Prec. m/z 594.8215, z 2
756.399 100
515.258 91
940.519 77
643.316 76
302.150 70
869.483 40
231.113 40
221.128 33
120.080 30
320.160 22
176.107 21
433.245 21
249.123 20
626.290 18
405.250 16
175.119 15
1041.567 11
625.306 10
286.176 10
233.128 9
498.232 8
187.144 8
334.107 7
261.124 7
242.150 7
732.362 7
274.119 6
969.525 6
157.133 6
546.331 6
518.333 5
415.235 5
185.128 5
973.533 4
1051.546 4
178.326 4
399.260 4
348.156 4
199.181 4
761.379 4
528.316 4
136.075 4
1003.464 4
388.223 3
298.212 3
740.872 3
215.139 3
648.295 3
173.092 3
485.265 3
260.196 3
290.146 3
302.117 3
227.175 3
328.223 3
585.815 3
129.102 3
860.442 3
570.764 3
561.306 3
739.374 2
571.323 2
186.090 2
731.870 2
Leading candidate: FTALIQPQDR, probability 99%
Mods: none; Chemical formula: C53H85N15O16; Calculated monoisotopic mass: 1187.6299 Da; Precursor mass error: -1.2 ppm; Explained intensity: 85%; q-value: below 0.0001; Measured neutral mass: 1187.628 Da; Specificity: one end was not made by the enzyme
Assigned peaks:
756.399 100 [y6]
515.258 91 [y4]
940.519 77 [y8]
643.316 76 [y5]
302.150 70 [b3-H2O]
869.483 40 [y7]
231.113 40 [b2-H2O]
221.128 33 [a2]
120.080 30 [Imm-F]
320.160 22 [b3]
176.107 21 [?]
433.245 21 [b4]
249.123 20 [b2]
626.290 18 [y5-NH3]
405.250 16 [a4]
175.119 15 [y1]
1041.567 11 [y9]
625.306 10 [y5-H2O]
286.176 10 [int. TAL]
233.128 9 [?]
498.232 8 [y4-NH3]
187.144 8 [?]
334.107 7 [?]
261.124 7 [?]
242.150 7 [int. IQ]
732.362 7 [?]
274.119 6 [?]
969.525 6 [?]
157.133 6 [int. AL-CO]
546.331 6 [b5]
518.333 5 [a5]
415.235 5 [b4-H2O]
185.128 5 [int. AL]
973.533 4 [?]
1051.546 4 [?]
178.326 4 [?]
399.260 4 [int. TALI]
348.156 4 [?]
199.181 4 [int. LI-CO]
761.379 4 [?]
528.316 4 [b5-H2O]
136.075 4 [?]
1003.464 4 [?]
388.223 3 [?]
298.212 3 [int. ALI]
740.872 3 [?]
215.139 3 [?]
648.295 3 [?]
173.092 3 [int. TA]
485.265 3 [?]
260.196 3 [?]
290.146 3 [y2]
302.117 3 [?]
227.175 3 [int. LI]
328.223 3 [?]
585.815 3 [precursor-H2O^2]
129.102 3 [?]
860.442 3 [?]
570.764 3 [?]
561.306 3 [?]
739.374 2 [y6-NH3]
571.323 2 [?]
186.090 2 [?]
731.870 2 [?]

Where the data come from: The study covers Yarrowia lipolytica and Rhodotorula toruloides. Conditions of this sample: strain: IFO0880; material: cells; method: label-free data-dependent acquisition, Orbitrap Fusion Lumos. The digestion used trypsin. Acquired with HCD fragmentation.